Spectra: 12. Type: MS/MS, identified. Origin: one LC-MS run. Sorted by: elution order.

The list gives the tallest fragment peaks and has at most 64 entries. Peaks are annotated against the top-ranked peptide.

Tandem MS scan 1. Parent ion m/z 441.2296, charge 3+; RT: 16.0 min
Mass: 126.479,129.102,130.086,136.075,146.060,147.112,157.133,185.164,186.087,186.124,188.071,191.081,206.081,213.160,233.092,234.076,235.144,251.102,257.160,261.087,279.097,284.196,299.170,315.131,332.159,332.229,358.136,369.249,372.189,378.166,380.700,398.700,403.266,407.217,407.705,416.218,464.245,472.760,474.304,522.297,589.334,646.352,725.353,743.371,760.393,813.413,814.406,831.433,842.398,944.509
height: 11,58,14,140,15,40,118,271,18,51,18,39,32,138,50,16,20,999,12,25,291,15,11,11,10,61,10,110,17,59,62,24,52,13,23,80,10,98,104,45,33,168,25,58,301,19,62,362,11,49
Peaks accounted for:
m/z 251.102: a2
m/z 831.433: y9
m/z 760.393: y8
m/z 279.097: b2
m/z 185.164: internal-VL-CO
m/z 646.352: y7
m/z 136.075: imm(Y)
m/z 213.160: internal-VL
m/z 474.304: y5
m/z 472.760: y10^2
m/z 416.218: y9^2
m/z 814.406: y9-NH3
m/z 380.700: y8^2
m/z 332.229: y3
m/z 378.166: b3
m/z 129.102: y1-H2O
m/z 743.371: y8-NH3
m/z 403.266: y4
m/z 186.124: internal-GK
m/z 944.509: y10
m/z 522.297: y11^2
m/z 147.112: y1
m/z 589.334: y6
m/z 261.087: b2-H2O
m/z 407.705: y9-NH3^2
m/z 813.413: y9-H2O
m/z 186.087: internal-AN
m/z 372.189: y8-NH3^2
m/z 284.196: internal-VLA
m/z 130.086: y1-NH3
m/z 407.217: y9-H2O^2
m/z 257.160: internal-AGK
m/z 299.170: internal-LAN
m/z 315.131: internal-GDAA
m/z 464.245: y10-NH3^2
m/z 358.136: internal-ANGD
Top hit: DYVLANGDAAGKK
Certainty: very strong

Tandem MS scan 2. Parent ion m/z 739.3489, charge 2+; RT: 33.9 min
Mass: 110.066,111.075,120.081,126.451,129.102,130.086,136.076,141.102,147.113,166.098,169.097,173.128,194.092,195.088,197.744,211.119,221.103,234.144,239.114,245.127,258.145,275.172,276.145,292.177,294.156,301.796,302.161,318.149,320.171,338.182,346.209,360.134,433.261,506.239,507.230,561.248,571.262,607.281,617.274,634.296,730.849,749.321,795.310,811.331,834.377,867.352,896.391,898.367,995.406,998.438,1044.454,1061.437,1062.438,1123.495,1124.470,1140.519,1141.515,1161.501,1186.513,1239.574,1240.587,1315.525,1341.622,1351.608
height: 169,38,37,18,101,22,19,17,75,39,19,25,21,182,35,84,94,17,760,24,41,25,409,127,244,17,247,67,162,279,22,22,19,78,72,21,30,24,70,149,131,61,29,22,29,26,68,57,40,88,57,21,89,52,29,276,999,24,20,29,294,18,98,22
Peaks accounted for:
m/z 239.114: b2
m/z 338.182: b3
m/z 1140.519: y9
m/z 320.171: b3-H2O
m/z 634.296: y5
m/z 129.102: y1-H2O
m/z 221.103: b2-H2O
m/z 211.119: a2
m/z 506.239: y4
m/z 147.113: y1
m/z 617.274: y5-NH3
m/z 896.391: y7
m/z 749.321: y6
m/z 1123.495: y9-NH3
m/z 258.145: y2-NH3
m/z 120.081: imm(F)
m/z 795.310: internal-PFFDQC(cam)
m/z 1239.574: y10
m/z 275.172: y2
m/z 360.134: internal-QC(cam)A
m/z 130.086: y1-NH3
m/z 346.209: y3
Top hit: HTVPFFDQC(cam)AQK
Certainty: very strong

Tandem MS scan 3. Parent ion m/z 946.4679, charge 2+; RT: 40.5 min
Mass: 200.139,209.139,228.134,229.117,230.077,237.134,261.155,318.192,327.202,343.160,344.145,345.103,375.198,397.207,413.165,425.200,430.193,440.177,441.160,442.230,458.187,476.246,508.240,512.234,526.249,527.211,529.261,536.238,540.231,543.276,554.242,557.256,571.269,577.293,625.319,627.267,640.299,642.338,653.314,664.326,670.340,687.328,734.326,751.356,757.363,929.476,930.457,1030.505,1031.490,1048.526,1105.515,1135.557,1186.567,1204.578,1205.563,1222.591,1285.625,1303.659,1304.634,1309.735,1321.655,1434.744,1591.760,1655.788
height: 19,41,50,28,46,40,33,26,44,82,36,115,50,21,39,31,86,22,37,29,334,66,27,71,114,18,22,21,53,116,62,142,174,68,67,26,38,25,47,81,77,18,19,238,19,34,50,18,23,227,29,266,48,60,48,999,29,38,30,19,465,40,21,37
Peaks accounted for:
m/z 1222.591: y13
m/z 1321.655: y14
m/z 458.187: b4
m/z 1135.557: y12
m/z 751.356: y8
m/z 1048.526: y11
m/z 571.269: b5
m/z 543.276: a5
m/z 345.103: internal-DDN
m/z 430.193: a4
m/z 343.160: internal-DNL
m/z 664.326: y7
m/z 670.340: b6
m/z 577.293: y6
m/z 476.246: y5
m/z 554.242: b5-NH3
m/z 1204.578: y13-H2O
m/z 228.134: internal-NL
m/z 375.198: y4
m/z 930.457: y10-NH3
m/z 1205.563: y13-NH3
m/z 653.314: b6-NH3
m/z 230.077: internal-DN
m/z 327.202: internal-NLV
m/z 1434.744: y15
m/z 1303.659: y14-H2O
m/z 441.160: b4-NH3
m/z 344.145: b3
m/z 929.476: y10-H2O
m/z 261.155: y3
m/z 1304.634: y14-NH3
m/z 442.230: internal-DNLV
m/z 229.117: b2
m/z 1031.490: y11-NH3
m/z 440.177: b4-H2O
m/z 200.139: internal-NL-CO
m/z 734.326: y8-NH3
m/z 1030.505: y11-H2O
Top hit: IDDNLVSSTPVSSTTNGGK
Certainty: very strong

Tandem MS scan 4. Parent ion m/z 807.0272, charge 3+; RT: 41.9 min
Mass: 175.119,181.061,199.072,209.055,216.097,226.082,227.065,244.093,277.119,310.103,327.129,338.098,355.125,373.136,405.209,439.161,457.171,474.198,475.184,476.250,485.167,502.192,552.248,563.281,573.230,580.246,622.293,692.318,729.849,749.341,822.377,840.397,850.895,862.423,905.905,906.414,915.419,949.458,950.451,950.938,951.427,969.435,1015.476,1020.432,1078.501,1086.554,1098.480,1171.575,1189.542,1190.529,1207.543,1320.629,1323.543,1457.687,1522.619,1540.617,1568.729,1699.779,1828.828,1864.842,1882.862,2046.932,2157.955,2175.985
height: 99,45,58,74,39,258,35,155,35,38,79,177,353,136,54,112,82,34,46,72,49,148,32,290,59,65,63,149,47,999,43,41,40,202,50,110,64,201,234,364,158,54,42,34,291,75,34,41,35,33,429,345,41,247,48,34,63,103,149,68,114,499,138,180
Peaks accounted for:
m/z 749.341: y7
m/z 2046.932: y18
m/z 1207.543: y11
m/z 355.125: b3-H2O
m/z 1320.629: y12
m/z 1078.501: y10
m/z 563.281: y5
m/z 226.082: b2-H2O
m/z 1457.687: y13
m/z 862.423: y8
m/z 949.458: y9
m/z 2175.985: y19
m/z 244.093: b2
m/z 1828.828: y16
m/z 692.318: y6
m/z 502.192: b4-H2O
m/z 2157.955: y19-H2O
m/z 373.136: b3
m/z 906.414: y16-NH3^2
m/z 1699.779: y15
m/z 175.119: y1
m/z 476.250: y4
m/z 1568.729: y14-NH3
m/z 573.230: b5-H2O
m/z 405.209: y3
m/z 905.905: y16-H2O^2
m/z 216.097: a2
m/z 1189.542: y11-H2O
m/z 227.065: b2-NH3
m/z 277.119: internal-EF
m/z 1540.617: b13-NH3
m/z 1190.529: y11-NH3
Top hit: ENEFAENQHLEESLGESATER
Certainty: very strong

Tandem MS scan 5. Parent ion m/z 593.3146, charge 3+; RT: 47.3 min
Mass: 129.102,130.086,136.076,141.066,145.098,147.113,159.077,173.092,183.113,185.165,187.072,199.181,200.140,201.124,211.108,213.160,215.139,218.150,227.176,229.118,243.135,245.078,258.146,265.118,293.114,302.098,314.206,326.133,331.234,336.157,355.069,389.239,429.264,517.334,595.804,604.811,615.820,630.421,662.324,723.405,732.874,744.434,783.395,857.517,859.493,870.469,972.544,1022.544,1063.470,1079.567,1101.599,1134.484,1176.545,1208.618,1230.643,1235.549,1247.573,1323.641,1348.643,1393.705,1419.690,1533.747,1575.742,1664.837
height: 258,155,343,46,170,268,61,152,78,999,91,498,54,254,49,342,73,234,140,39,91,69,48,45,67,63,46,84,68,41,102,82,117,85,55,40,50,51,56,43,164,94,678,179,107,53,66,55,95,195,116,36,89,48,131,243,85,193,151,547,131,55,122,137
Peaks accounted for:
m/z 185.165: a2
m/z 783.395: y13^2
m/z 1393.705: y11
m/z 136.076: imm(Y)
m/z 213.160: b2
m/z 147.113: y1
m/z 129.102: y1-H2O
m/z 201.124: y2-NH3
m/z 218.150: y2
m/z 857.517: y7
m/z 145.098: internal-TA-CO
m/z 732.874: y12^2
m/z 130.086: y1-NH3
m/z 173.092: internal-TA
m/z 1664.837: y14
m/z 1230.643: y10
m/z 429.264: y7^2
m/z 1101.599: y9
m/z 744.434: y6
m/z 243.135: internal-EI
m/z 215.139: internal-EI-CO
m/z 245.078: internal-ED
m/z 331.234: y3
m/z 293.114: internal-YE
m/z 972.544: y8
m/z 595.804: b10^2
m/z 200.140: y2-H2O
m/z 615.820: y10^2
m/z 314.206: b3
m/z 265.118: internal-YE-CO
m/z 336.157: internal-TAY
m/z 229.118: internal-DL
Top hit: LVTAYEEDLRQEIAK
Certainty: very strong

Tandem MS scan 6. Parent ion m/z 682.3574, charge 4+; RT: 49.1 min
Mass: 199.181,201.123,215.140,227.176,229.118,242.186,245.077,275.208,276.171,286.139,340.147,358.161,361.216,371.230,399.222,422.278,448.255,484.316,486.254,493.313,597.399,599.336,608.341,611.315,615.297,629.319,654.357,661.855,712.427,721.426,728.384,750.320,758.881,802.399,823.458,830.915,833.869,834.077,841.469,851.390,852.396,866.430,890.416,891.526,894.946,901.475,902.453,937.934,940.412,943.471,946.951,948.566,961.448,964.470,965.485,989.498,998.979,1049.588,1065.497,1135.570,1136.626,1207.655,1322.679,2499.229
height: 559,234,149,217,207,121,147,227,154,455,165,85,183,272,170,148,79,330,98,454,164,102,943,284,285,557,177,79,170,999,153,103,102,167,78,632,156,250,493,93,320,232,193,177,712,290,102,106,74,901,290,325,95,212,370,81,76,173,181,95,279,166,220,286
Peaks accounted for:
m/z 721.426: y6
m/z 608.341: y5
m/z 943.471: y20^2
m/z 894.946: y19^2
m/z 830.915: y17^2
m/z 199.181: a2
m/z 629.319: y20^3
m/z 841.469: b7
m/z 493.313: y4
m/z 484.316: b4
m/z 948.566: y9
m/z 946.951: b20^2
m/z 1136.626: y11
m/z 371.230: internal-LKE
m/z 834.077: y25^3
m/z 201.123: internal-ID-CO
m/z 866.430: y18^2
m/z 275.208: y2
m/z 1322.679: y13
m/z 227.176: b2
m/z 229.118: internal-ID
m/z 361.216: y6^2
m/z 1065.497: y22^2
m/z 891.526: y8
m/z 1049.588: y10
m/z 399.222: internal-GLLD
m/z 712.427: b6
m/z 802.399: y16^2
m/z 1207.655: y12
m/z 597.399: b5
m/z 276.171: internal-FK
m/z 422.278: y3
m/z 245.077: internal-DE
m/z 242.186: internal-LK
m/z 937.934: b20-H2O^2
m/z 758.881: y15^2
m/z 486.254: internal-KEID
m/z 358.161: internal-EID
m/z 661.855: y13^2
m/z 823.458: b7-H2O
m/z 998.979: y21-H2O^2
Top hit: ILKEIDEPGAGSGHDASTGGLLDAFKK
Certainty: very strong

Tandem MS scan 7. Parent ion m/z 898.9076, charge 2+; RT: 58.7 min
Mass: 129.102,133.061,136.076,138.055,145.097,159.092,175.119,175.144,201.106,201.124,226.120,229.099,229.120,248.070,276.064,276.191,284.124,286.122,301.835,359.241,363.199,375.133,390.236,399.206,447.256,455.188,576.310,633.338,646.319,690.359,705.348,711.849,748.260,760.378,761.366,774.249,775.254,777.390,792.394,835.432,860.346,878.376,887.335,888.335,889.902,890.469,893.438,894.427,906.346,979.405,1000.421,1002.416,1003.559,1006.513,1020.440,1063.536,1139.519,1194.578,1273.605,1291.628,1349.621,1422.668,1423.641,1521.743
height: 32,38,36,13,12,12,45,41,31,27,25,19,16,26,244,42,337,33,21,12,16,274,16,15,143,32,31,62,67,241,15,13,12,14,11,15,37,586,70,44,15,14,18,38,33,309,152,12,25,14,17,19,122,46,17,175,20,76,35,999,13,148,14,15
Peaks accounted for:
m/z 1291.628: y12
m/z 375.133: b3
m/z 276.064: b2
m/z 1063.536: y10
m/z 893.438: y8
m/z 1422.668: y13
m/z 1194.578: y11
m/z 792.394: y7
m/z 646.319: y12^2
m/z 1006.513: y9
m/z 175.119: y1
m/z 1273.605: y12-H2O
m/z 889.902: parent-H2O^2
m/z 286.122: internal-PMG
m/z 576.310: y5
m/z 201.106: internal-MP-CO
m/z 201.124: internal-VT
m/z 248.070: a2
m/z 229.099: internal-MP
m/z 363.199: y3
m/z 399.206: internal-PMGL
m/z 1521.743: y14
m/z 705.348: y6
m/z 761.366: y14^2
Top hit: DC(cam)VMPMGLTSENVTSR
Certainty: strong

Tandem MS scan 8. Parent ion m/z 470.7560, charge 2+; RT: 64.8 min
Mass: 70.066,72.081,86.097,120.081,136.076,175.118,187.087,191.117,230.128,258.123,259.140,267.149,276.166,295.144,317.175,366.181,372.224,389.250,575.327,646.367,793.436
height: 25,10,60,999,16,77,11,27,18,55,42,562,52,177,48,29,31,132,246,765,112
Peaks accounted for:
m/z 120.081: imm(F)
m/z 646.367: y5
m/z 267.149: a2
m/z 575.327: y4
m/z 295.144: b2
m/z 389.250: y3
m/z 793.436: y6
m/z 175.118: y1
m/z 86.097: imm(L/I)
m/z 258.123: internal-AW
m/z 276.166: y2
m/z 259.140: y2-NH3
m/z 372.224: y3-NH3
m/z 366.181: b3
m/z 230.128: internal-AW-CO
Top hit: FFAWLTR
Certainty: very strong

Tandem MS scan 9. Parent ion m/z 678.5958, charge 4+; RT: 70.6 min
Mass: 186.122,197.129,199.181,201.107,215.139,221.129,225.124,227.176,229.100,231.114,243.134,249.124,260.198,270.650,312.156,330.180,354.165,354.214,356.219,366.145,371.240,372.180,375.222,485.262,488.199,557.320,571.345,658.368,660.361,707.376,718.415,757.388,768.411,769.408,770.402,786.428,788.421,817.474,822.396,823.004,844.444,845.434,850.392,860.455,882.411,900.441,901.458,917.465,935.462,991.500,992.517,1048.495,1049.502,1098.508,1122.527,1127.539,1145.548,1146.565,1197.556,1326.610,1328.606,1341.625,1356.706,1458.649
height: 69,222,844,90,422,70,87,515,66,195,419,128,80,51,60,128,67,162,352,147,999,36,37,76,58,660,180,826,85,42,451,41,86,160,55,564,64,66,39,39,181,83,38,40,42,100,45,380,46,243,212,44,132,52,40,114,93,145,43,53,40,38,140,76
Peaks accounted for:
m/z 371.240: y3
m/z 199.181: a2
m/z 658.368: y5
m/z 557.320: y4
m/z 786.428: y6
m/z 227.176: b2
m/z 215.139: internal-LE-CO
m/z 243.134: internal-LE
m/z 917.465: b8
m/z 356.219: b3
m/z 197.129: internal-PV
m/z 354.214: y3-NH3
m/z 769.408: y6-NH3
m/z 1127.539: y9-H2O
m/z 900.441: y7-NH3
m/z 1145.548: y9
m/z 201.107: internal-PM-CO
m/z 225.124: internal-LE-H2O
m/z 768.411: y6-H2O
m/z 485.262: internal-LEIE
m/z 186.122: y3^2
m/z 354.165: internal-EIE-H2O
m/z 229.100: internal-PM
m/z 488.199: internal-PMMQ
m/z 270.650: y4-NH3^2
m/z 1048.495: y8
m/z 372.180: internal-EIE
Top hit: ILEIEFDGKKTEYPMMQTWPVR
Certainty: strong

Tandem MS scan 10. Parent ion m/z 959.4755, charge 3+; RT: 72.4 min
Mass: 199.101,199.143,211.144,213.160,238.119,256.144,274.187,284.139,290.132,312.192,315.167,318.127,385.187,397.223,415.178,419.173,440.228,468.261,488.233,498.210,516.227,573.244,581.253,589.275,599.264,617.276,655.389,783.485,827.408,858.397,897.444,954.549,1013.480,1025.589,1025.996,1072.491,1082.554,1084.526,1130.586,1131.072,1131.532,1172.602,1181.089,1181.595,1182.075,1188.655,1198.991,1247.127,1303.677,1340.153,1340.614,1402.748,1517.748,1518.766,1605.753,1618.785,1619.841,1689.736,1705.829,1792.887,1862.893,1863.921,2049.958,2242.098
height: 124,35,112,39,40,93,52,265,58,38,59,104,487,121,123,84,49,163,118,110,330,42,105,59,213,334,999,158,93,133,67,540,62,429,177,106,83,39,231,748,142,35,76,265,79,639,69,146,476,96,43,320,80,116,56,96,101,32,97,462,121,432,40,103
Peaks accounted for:
m/z 655.389: y6
m/z 1188.655: y11
m/z 954.549: y9
m/z 385.187: b3
m/z 1303.677: y12
m/z 1792.887: y17
m/z 1863.921: y18
m/z 1025.589: y10
m/z 617.276: b5
m/z 516.227: b4
m/z 1402.748: y13
m/z 284.139: internal-PW
m/z 1130.586: y21^2
m/z 599.264: b5-H2O
m/z 468.261: internal-PLWA
m/z 783.485: y7
m/z 415.178: internal-PWM
m/z 397.223: internal-PLW
m/z 488.233: a4
m/z 211.144: internal-PL
m/z 498.210: b4-H2O
m/z 318.127: internal-WM
m/z 2242.098: y21-H2O
m/z 1705.829: y16
m/z 827.408: b7
m/z 256.144: internal-PW-CO
m/z 419.173: internal-WMT
m/z 1517.748: y14
m/z 1181.089: y22^2
m/z 1013.480: b8
m/z 290.132: internal-WM-CO
m/z 274.187: y2
m/z 1084.526: b9
m/z 312.192: internal-TPL
m/z 1172.602: y22-NH3^2
m/z 199.143: internal-VV
Top hit: TPWMTPLWASSTDVDYAGNKPANVVR
Certainty: very strong

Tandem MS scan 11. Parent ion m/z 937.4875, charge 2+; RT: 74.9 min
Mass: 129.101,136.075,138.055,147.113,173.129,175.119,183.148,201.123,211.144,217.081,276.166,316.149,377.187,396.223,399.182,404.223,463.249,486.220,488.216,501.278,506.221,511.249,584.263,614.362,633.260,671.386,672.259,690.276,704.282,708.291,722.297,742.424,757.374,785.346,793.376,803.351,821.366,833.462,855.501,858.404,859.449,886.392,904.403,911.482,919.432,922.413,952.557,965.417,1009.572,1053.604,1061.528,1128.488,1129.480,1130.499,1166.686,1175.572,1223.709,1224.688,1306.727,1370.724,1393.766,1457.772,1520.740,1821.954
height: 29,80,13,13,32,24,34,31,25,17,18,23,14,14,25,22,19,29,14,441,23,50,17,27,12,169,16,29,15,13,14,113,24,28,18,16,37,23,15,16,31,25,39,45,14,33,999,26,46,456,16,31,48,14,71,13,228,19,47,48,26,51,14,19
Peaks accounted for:
m/z 952.557: y10
m/z 1053.604: y11
m/z 501.278: y5
m/z 1223.709: y13
m/z 671.386: y7
m/z 742.424: y8
m/z 1166.686: y12
m/z 1457.772: y15
m/z 904.403: b9-H2O
m/z 821.366: b8
m/z 183.148: internal-PL-CO
m/z 922.413: b9
m/z 173.129: a2
m/z 201.123: b2
m/z 690.276: b7-H2O
m/z 486.220: b5-H2O
m/z 614.362: y6
m/z 211.144: internal-PL
m/z 399.182: b4-H2O
m/z 175.119: y1
m/z 757.374: b8-CH4SO
m/z 316.149: b3
m/z 404.223: y4
m/z 276.166: y2
m/z 793.376: a8
m/z 217.081: internal-DT
m/z 803.351: b8-H2O
m/z 855.501: y9
m/z 708.291: b7
m/z 633.260: b6-H2O
Top hit: SLDTSM(ox)GLTPLAGLPGATR
Certainty: very strong

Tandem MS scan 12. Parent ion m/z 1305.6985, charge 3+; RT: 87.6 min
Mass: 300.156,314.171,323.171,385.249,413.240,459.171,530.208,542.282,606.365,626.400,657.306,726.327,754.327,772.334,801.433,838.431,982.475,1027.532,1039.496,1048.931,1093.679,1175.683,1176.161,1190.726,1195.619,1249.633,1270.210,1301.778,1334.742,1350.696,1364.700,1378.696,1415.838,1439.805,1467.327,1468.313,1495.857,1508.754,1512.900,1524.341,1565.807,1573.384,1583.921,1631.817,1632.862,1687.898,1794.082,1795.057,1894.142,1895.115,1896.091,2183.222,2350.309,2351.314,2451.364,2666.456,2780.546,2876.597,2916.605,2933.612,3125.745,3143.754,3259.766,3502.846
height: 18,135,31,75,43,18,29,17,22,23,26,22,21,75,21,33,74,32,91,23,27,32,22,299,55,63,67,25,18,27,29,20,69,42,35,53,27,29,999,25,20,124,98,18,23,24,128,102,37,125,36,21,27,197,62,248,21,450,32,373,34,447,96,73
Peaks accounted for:
m/z 1512.900: y13
m/z 2876.597: y28
m/z 3143.754: y31
m/z 2933.612: y29
m/z 1190.726: y10
m/z 2666.456: y26
m/z 314.171: b3
m/z 1794.082: y16
m/z 1895.115: y17
m/z 1583.921: y14
m/z 1039.496: b10
m/z 772.334: b7
m/z 982.475: b9
m/z 3502.846: y34
m/z 1415.838: y12
m/z 1249.633: b12
m/z 2451.364: y23
m/z 413.240: b4
m/z 3125.745: y31-H2O
m/z 2916.605: y29-NH3
m/z 323.171: internal-PPQ
m/z 1495.857: y13-NH3
m/z 2350.309: y22
m/z 1093.679: y9
m/z 657.306: b6
m/z 626.400: y5
m/z 754.327: b7-H2O
m/z 459.171: internal-VEDD
m/z 300.156: internal-EAV
m/z 542.282: b5
Top hit: LEAVEDDPLGPLGASTPAATDTPLAPPQPPLKEQLPLR
Certainty: very strong

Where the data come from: Sample organism: Sordaria macrospora. Recorded for this sample: strain: R19027 (wild type); genotype: wild type; genome: PRJNA391581; material: mycelium; time: 7 days; medium: BMM liquid medium; method: trypsin digestion, pH 8. Proteins were digested with trypsin.